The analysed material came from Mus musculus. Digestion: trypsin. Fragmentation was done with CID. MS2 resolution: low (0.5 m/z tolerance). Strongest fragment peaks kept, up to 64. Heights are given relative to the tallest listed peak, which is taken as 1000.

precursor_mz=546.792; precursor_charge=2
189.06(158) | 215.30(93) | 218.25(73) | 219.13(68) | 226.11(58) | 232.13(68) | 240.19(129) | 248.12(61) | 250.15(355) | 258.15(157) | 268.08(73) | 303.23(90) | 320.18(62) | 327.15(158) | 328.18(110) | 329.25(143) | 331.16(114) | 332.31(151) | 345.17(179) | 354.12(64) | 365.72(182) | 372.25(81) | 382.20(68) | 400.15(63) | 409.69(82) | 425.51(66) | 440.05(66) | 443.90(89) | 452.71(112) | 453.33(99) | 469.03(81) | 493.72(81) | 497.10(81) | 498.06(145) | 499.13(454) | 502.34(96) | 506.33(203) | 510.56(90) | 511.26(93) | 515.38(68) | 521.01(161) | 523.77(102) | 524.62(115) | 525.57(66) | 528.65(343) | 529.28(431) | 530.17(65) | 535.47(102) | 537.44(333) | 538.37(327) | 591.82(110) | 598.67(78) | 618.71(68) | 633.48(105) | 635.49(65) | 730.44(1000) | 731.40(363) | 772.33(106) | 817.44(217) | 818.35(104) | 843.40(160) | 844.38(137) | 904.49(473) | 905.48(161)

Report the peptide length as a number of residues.
It has 10 residues.

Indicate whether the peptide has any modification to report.
Yes - a heavy SILAC label on K10.

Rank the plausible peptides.
STSSPVFHPK[Label:13C(6)] (99%)

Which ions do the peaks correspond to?
189.06 (b2); 232.13 (y2-H2O); 248.12 (a3); 250.15 (y2); 258.15 (b3-H2O); 345.17 (b4-H2O); 365.72 (y6++); 452.71 (y8++); 537.44 (prec-H2O++); 633.48 (y5); 730.44 (y6); 731.40 (y6 isotope); 817.44 (y7); 818.35 (y7 isotope); 843.40 (b8); 904.49 (y8); 905.48 (y8 isotope)

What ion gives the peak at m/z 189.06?
The ion at m/z 189.06 is b2, corresponding to the first 2 residues (ST), charge 1+.

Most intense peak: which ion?
m/z 730.44 is due to y6, that is, the last 6 residues (PVFHPK), charge 1+.